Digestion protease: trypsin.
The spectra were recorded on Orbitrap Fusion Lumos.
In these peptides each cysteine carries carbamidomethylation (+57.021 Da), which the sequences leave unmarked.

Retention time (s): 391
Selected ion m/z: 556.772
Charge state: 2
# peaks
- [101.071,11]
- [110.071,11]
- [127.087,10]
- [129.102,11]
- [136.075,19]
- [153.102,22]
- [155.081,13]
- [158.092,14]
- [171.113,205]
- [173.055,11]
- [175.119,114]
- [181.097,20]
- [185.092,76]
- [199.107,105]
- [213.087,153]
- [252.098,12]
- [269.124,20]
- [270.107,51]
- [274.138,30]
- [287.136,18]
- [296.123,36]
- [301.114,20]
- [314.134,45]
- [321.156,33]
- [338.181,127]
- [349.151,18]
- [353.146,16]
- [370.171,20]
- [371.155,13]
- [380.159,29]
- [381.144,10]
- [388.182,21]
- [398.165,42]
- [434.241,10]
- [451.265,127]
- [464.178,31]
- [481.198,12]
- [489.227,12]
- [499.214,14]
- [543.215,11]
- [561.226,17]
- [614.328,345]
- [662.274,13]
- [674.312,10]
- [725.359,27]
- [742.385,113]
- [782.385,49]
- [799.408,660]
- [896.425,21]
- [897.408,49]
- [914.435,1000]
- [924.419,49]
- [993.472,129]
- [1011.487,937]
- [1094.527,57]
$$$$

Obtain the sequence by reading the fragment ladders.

Charge 2+ and m/z 556.772 put the neutral mass of the precursor at 1111.529 Da.

y series read C-terminus first; origin at water plus a proton (19.018):
y1 175.119: +156.101 = R
y2 338.181: +163.062 = Y
y3 451.265: +113.084 = L/I
y4 614.328: +163.063 = Y
y5 742.385: +128.057 = Q
y6 799.408: +57.023 = G
y7 914.435: +115.027 = D
y8 1011.487: +97.052 = P
MH+ exceeds the last y ion by 101.05, corresponding to T

Series: b; read from: N-terminus; start: a proton (1.007):
b2 199.107: +198.100 = maybe P + T; order not shown
b3 314.134: +115.027 = D
b4 371.155: +57.021 = G
b5 499.214: +128.059 = Q
b6 662.274: +163.060 = Y
From the last b ion to the whole peptide (MH+ - H2O): 432.25 = an unassigned stretch

Calculated mass 1111.530 Da; matched peptide TPDGQYIYR. These steps cannot tell L from I.

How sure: 0.99
Matched peaks:
914.44: y7
1011.49: y8
799.41: y6
614.33: y4
171.11: a2
213.09: internal-PD
993.47: y8-H2O
451.27: y3
338.18: y2
175.12: y1
742.39: y5
199.11: b2
185.09: internal-PD-CO
270.11: internal-PDG
782.39: y6-NH3
897.41: y7-NH3
314.13: b3
398.17: internal-PDGQ
296.12: b3-H2O
321.16: y2-NH3
464.18: internal-DGQY
725.36: y5-NH3
896.43: y7-H2O
301.11: internal-DGQ
181.10: b2-H2O
136.08: immonium Y
349.15: internal-GQY
561.23: internal-PDGQY
353.15: b4-H2O
158.09: y1-NH3
499.21: b5
371.16: b4
662.27: b6
481.20: b5-H2O
101.07: immonium Q
173.06: internal-DG
434.24: y3-NH3
674.31: internal-PDGQYI